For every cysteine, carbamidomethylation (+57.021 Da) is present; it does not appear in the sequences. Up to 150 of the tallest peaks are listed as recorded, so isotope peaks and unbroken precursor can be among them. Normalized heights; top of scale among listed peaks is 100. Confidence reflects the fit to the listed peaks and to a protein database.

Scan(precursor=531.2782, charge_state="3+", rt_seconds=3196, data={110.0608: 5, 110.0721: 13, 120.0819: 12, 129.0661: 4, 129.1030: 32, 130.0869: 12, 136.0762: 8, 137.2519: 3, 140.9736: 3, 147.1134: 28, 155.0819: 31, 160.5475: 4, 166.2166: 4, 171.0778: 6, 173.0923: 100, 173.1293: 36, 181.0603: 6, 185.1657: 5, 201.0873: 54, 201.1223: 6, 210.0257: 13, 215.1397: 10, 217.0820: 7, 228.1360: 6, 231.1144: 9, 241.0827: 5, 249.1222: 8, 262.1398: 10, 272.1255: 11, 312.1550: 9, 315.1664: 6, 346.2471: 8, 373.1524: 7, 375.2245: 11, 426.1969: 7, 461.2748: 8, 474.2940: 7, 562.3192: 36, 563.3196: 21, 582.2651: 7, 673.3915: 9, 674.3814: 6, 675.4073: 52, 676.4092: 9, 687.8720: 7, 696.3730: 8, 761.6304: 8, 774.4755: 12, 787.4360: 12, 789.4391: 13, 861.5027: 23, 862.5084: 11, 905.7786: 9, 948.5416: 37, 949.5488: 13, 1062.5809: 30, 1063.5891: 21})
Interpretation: AEESINSSVLTDAKK
Probability: 99%
Molecular formula: C66H114N18O27 | Mass error: +1.7 ppm | Share of listed intensity explained: 69% | Bonds covered: 10 of 14 | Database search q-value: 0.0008 | Measured neutral mass: 1590.813 Da | Order not shown by the fragments: A1-E2, E3-I5, A13-K14
Explained peaks: 129.1030 is y1-H2O; 130.0869 is y1-NH3; 147.1134 is y1; 173.0923 is a2; 173.1293 is int(SI-CO); 201.0873 is b2; 201.1223 is int(SI); 215.1397 is int(LT); 217.0820 is int(ES); 228.1360 is int(IN); 315.1664 is int(SIN); 346.2471 is y3; 461.2748 is y4; 562.3192 is y5; 563.3196 is y5 isotope; 675.4073 is y6; 676.4092 is y6 isotope; 687.8720 is y13-NH3(2+); 696.3730 is y13(2+); 774.4755 is y7; 861.5027 is y8; 862.5084 is y8 isotope; 948.5416 is y9; 949.5488 is y9 isotope; 1062.5809 is y10; 1063.5891 is y10 isotope

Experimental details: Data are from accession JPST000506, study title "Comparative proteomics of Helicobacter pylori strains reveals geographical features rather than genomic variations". Sample conditions: organism: Helicobacter pylori. Proteolysis was carried out with trypsin.